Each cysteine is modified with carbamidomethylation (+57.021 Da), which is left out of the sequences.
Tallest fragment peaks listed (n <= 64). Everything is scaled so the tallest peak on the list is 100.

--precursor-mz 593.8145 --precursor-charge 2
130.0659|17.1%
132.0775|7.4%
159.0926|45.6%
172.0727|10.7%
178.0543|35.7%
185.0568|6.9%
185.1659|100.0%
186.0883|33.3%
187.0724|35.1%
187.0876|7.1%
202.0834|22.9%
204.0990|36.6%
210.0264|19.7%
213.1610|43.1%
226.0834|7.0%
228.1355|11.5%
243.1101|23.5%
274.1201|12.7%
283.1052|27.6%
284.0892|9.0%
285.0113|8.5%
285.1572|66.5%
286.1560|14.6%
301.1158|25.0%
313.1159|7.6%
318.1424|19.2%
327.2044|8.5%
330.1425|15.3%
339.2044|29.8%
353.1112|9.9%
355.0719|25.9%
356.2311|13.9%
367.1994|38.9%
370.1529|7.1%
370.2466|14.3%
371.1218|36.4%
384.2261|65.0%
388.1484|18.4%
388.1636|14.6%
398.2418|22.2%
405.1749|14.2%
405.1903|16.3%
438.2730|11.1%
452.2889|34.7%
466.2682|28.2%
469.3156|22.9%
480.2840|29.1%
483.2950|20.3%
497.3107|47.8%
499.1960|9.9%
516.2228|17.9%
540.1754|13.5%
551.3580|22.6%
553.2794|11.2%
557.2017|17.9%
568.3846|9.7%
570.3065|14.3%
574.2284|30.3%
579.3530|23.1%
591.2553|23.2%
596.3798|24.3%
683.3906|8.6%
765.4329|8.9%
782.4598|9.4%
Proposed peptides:
1. VIGNLVWSNQG (prob. 99%)
Chemical formula: C53H83N15O16; Explained intensity: 67%; Residues the ladder does not order: V1-I2, G3-N4, Q10-G11
Peak assignments:
185.17  a2+
285.16  internal IGN
384.23  b4+
497.31  b5+
159.09  imm W
213.16  b2+
367.20  b4-NH3+
204.10  y2+
187.07  y2-NH3+
186.09  y2-H2O+
574.23  y5-NH3+
480.28  b5-NH3+
301.12  y3-NH3+
596.38  b6+
243.11  internal NQ
591.26  y5+
579.35  b6-NH3+
202.08  internal SN
469.32  a5+
398.24  internal IGNL
318.14  y3+
388.15  y4-NH3+
516.22  internal WSNQ
330.14  internal SNQ
388.16  internal WSN
286.16  internal VW
405.17  y4+
356.23  a4+
274.12  internal WS
228.14  internal NL
172.07  internal GN
568.38  a6+
782.46  b7+
765.43  b7-NH3+
327.20  internal NLV
370.15  internal WSN-H2O

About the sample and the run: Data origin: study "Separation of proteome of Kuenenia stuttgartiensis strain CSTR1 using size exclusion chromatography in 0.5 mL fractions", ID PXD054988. The biological source of the sample is Candidatus Kuenenia stuttgartensis. Digestion of the proteins employed trypsin. Spectra from Orbitrap Fusion, fragmentation method HCD.